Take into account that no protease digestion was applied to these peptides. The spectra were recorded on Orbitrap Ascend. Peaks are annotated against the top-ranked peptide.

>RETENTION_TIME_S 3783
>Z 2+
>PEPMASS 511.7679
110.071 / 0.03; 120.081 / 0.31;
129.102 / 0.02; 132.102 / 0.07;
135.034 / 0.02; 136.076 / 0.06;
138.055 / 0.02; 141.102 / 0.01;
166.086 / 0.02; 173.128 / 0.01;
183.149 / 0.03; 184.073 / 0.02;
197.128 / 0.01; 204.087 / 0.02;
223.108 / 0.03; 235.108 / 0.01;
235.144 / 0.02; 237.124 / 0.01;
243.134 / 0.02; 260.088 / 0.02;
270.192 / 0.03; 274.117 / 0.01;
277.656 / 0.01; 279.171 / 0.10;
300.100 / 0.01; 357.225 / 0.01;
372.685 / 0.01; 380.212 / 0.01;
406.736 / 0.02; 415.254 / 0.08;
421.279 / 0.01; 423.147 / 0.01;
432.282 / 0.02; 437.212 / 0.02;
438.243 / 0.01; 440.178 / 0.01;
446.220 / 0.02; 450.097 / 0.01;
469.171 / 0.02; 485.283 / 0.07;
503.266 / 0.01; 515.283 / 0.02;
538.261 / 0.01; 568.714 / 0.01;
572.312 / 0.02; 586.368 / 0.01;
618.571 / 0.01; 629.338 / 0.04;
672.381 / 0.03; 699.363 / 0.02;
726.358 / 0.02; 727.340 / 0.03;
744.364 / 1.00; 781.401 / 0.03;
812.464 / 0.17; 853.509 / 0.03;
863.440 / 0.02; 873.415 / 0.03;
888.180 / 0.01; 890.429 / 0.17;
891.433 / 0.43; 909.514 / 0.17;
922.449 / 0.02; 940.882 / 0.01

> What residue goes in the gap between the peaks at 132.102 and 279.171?
gap=147.069; residue=phenylalanine (F); residue mass=147.068

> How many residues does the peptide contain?
The peptide has 9 residues.

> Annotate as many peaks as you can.
120.08  F immonium
132.10  y1+
260.09  int(SGD)
270.19  b2+
277.66  b5-H2O++
279.17  y2+
357.23  b3+
372.69  b7++
437.21  b8-H2O++
446.22  b8++
485.28  b4+
572.31  b5+
629.34  b6+
726.36  b7-H2O+
727.34  b7-NH3+
744.36  b7+
863.44  a8+
873.42  b8-H2O+
891.43  b8+

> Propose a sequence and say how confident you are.
RISQSGDFL [confident]

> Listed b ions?
b2, b3, b4, b5, b6, b7 and b8.